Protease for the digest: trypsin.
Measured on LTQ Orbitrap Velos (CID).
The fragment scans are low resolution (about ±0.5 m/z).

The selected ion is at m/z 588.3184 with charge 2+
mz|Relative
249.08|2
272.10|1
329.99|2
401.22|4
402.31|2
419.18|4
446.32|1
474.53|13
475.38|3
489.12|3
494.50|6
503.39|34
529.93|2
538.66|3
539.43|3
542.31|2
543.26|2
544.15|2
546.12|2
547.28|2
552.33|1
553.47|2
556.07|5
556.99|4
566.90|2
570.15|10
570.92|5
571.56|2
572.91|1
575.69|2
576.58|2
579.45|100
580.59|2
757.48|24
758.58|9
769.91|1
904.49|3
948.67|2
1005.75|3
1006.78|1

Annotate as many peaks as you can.
y7 at 757.48, y8 at 904.49, y9++ at 503.39, y10++ at 538.66, b4 at 419.18, y10-H2O++ at 529.93, b4-H2O at 401.22, prec-H2O++ at 579.45, b4-H2O iso1 at 402.31, y7 iso1 at 758.58

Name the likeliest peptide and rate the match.
VATM[+15.9949]PTILGEK, probability 0.95

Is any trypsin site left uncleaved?
There are none.